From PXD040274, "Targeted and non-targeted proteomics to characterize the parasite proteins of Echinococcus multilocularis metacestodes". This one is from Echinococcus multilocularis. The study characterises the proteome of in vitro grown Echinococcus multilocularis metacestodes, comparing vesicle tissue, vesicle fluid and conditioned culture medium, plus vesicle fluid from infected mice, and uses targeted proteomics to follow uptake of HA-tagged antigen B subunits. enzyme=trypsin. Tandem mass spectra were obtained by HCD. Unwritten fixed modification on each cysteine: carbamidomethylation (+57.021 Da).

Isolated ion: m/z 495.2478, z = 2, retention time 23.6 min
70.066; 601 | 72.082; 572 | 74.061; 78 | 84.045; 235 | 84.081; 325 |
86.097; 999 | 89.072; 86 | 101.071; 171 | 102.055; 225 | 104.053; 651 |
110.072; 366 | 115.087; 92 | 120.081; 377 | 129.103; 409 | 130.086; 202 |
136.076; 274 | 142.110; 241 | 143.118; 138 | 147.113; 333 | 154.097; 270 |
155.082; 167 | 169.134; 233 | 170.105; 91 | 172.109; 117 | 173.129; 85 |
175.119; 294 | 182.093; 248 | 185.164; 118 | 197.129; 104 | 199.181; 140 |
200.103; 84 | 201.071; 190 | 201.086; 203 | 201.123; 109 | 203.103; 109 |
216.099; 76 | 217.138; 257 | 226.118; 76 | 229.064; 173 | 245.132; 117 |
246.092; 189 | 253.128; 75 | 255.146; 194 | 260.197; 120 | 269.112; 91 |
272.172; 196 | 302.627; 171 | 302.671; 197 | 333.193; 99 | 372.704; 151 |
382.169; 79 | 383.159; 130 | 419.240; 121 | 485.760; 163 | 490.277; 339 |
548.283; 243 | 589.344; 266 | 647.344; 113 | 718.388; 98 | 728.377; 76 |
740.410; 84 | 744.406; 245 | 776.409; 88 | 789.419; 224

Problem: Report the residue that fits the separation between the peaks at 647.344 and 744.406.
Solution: Observed 97.062, residue mass 97.053, matched to proline (P).

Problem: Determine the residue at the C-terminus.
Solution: Lysine, written K.

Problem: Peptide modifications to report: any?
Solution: None.

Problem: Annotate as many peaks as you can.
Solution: y1 (147.113) | y2 (333.193) | y4 (548.283) | y5 (647.344) | y6 (744.406) | y6 2+ (372.704) | b2 (246.092) | y1-H2O (129.103) | y1-NH3 (130.086) | b2-NH3 (229.064) | immonium P (70.066) | immonium V (72.082) | immonium Q-NH3 (84.045) | immonium K-NH3 (84.081) | immonium Q (101.071) | immonium M (104.053)

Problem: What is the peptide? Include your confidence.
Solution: MNPVSQWK [99%]
Probably co-isolated: QAAEVAFPR, 2+, precursor 494.76. Ions: y1 (175.119) | b2 (200.103) | y2 (272.172) | y3 (419.240) | y4 (490.277) | y5 (589.344) | y6 (718.388)